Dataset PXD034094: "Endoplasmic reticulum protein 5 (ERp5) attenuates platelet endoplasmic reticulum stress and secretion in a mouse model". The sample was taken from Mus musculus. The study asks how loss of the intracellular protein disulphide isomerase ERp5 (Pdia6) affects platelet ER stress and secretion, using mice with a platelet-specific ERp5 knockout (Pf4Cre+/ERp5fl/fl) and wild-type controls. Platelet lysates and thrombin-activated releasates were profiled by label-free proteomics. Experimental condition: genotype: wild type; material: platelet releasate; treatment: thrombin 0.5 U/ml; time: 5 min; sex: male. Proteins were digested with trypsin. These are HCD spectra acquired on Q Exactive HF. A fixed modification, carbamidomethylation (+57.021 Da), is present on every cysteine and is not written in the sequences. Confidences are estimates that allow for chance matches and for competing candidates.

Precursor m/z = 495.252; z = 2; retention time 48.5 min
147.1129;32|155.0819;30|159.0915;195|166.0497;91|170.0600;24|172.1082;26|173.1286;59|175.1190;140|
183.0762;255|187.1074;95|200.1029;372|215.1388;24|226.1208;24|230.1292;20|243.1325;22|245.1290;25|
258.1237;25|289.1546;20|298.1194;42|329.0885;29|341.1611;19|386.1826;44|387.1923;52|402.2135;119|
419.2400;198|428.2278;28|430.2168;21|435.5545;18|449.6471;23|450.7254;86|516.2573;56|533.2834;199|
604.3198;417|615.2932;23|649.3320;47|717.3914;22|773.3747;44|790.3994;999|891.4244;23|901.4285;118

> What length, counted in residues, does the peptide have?
It contains 8 residues.

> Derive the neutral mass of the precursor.
It is 988.489 Da, since (m/z − 1.00728) × 2 gives that value.

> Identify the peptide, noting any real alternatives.
AQWANPFR, probability 99%

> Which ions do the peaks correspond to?
immonium W 159.0915
a(2) 172.1082
y(1) 175.1190
b(2)-NH3 183.0762
b(2) 200.1029
int. WA-CO 230.1292
int. PF 245.1290
int. WA 258.1237
b(3) 386.1826
y(6)-NH3²⁺ 387.1923
y(3)-NH3 402.2135
y(3) 419.2400
y(4)-NH3 516.2573
y(4) 533.2834
y(5) 604.3198
y(6)-NH3 773.3747
y(6) 790.3994
y(7)-NH3 901.4285

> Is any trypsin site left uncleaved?
The peptide contains none.

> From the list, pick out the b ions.
b2 and b3.

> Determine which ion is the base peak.
mz=790.3994; ion=y(6); description=the last 6 residues (WANPFR), charge 1+